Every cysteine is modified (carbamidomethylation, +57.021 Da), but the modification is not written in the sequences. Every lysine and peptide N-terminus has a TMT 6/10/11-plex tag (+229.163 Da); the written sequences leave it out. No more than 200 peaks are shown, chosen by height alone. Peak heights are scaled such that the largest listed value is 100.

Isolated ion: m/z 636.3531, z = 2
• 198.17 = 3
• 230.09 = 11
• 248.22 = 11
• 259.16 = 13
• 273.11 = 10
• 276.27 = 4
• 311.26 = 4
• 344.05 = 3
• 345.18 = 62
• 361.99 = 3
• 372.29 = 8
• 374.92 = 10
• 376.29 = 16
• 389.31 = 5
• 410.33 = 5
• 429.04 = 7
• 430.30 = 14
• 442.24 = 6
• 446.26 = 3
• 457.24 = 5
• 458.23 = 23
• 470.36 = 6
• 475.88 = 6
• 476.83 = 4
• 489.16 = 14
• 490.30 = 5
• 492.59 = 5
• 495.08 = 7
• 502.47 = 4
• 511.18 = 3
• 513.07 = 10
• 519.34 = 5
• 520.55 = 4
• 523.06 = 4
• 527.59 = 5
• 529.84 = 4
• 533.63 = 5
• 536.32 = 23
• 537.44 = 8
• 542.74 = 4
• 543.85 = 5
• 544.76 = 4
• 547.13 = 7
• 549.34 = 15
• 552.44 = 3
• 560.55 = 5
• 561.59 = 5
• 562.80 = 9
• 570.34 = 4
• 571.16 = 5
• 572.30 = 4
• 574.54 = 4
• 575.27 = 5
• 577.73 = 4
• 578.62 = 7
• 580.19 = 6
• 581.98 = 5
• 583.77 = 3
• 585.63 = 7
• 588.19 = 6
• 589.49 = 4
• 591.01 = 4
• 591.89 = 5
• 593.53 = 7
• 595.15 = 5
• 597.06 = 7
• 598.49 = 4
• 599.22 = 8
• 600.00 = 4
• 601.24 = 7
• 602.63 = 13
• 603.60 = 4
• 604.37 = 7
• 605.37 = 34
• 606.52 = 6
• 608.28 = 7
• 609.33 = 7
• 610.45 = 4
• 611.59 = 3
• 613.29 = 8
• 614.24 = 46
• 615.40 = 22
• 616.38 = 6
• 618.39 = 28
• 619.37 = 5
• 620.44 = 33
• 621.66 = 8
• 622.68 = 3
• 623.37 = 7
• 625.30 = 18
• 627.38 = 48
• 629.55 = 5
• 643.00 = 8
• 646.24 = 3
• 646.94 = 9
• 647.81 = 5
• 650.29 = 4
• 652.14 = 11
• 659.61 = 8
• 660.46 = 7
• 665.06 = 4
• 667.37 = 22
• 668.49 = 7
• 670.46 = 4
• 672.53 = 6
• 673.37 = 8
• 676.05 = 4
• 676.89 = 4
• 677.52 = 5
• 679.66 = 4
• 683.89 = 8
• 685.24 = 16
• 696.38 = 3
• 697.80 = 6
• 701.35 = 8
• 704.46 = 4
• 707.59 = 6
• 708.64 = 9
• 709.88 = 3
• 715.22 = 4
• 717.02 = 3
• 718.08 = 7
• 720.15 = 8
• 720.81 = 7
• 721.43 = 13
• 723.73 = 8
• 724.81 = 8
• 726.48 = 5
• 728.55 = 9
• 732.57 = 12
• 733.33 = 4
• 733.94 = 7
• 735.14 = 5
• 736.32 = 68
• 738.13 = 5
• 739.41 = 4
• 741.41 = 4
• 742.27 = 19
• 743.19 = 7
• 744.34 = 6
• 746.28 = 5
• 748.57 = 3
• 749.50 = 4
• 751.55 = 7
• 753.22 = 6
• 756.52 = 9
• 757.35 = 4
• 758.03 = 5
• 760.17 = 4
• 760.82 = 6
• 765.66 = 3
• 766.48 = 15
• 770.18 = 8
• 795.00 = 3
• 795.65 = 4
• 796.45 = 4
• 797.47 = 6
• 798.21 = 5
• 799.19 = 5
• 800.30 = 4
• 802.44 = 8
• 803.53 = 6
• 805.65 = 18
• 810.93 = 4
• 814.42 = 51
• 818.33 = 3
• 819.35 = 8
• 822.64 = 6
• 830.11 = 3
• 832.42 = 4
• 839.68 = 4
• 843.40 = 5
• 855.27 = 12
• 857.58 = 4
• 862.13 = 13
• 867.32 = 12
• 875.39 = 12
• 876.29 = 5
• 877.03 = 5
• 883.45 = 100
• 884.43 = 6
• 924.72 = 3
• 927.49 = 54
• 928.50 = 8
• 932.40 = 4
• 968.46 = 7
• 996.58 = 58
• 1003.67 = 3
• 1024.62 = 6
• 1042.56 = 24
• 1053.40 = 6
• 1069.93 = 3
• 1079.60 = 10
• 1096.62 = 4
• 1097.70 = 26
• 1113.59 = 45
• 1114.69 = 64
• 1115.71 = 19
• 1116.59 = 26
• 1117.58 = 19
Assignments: y3 (389.31) | y4 (536.32) | y5 (667.37) | y6 (814.42) | y7 (927.49) | b1 (345.18) | b2 (458.23) | b3 (605.37) | b4 (736.32) | b5 (883.45) | b6 (996.58) | b7 (1097.70) | y2-17 (259.16) | b7-18 (1079.60) | a2 (430.30) | prec-18^2 (627.38) | y4+i (537.44) | b3+i (606.52) | y5+i (668.49) | b5+i (884.43) | y7+i (928.50)
Best candidate: DIFMFITR (prob. 0.99)
Precursor mass error: -2.4 ppm; Share of listed intensity explained: 32%; Bonds covered: 7 of 7; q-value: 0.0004; From protein: Sister chromatid cohesion protein PDS5 homolog B (PDS5B, Q9NTI5); Organism: Homo sapiens; Order taken from the database: none

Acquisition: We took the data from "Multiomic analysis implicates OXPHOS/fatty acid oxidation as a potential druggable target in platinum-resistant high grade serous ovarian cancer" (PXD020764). Species: Homo sapiens. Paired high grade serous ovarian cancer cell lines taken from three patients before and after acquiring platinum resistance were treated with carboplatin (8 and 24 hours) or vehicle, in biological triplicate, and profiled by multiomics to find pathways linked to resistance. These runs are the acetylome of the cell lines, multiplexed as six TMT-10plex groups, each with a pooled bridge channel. Recorded for this sample: material: cells; health: high grade serous ovarian cancer; extract: acetyl-lysine peptide enrichment (acetylome); multiplexed conditions: cell line pairs (platinum-sensitive and resistant), carboplatin 8 h, 24 h or vehicle, plus bridge channel. Peptides were produced with trypsin as the protease. Fragmentation by CID; spectra measured on Orbitrap Fusion. Fragment masses are of low resolution, good to about 0.5 m/z.